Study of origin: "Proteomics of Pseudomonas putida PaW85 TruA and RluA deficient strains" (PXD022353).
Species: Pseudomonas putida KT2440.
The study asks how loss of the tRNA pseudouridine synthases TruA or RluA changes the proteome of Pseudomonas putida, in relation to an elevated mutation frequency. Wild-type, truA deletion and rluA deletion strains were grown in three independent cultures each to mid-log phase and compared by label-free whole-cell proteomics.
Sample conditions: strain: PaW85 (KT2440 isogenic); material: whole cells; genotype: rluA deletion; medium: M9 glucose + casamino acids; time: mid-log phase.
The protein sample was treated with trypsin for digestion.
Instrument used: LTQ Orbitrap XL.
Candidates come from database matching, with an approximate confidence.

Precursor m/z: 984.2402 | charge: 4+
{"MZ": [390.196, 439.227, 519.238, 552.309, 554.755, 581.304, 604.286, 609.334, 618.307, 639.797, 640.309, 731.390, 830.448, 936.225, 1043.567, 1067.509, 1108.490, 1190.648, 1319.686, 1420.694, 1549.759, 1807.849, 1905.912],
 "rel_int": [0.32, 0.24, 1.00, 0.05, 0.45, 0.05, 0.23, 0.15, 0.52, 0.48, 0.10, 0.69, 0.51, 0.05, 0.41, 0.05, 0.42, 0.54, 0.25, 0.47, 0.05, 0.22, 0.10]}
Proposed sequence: AMEETFGVTAAVAAAGPAAAAAVVEEQTEFNVVLVEAGDK
Match confidence: 0.90
PTMs: none | Calculated mass: 3932.9354 Da | Precursor mass error: -0.9 ppm | Explained intensity: 65% | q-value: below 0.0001 | From protein: Large ribosomal subunit protein bL12 (rplL, P0A157) | Position in protein: 26-65 | Measured neutral mass: 3932.932 Da | Residues the ladder does not order: A1-A11, V12-V23, V24-T28, N31-V32, A37-K40
Peak labels: y4 at 390.196, y5 at 519.238, y6 at 618.307, y7 at 731.390, y8 at 830.448, y10 at 1043.567, b11 at 1108.490, y11 at 1190.648, y12 at 1319.686, y17 at 1905.912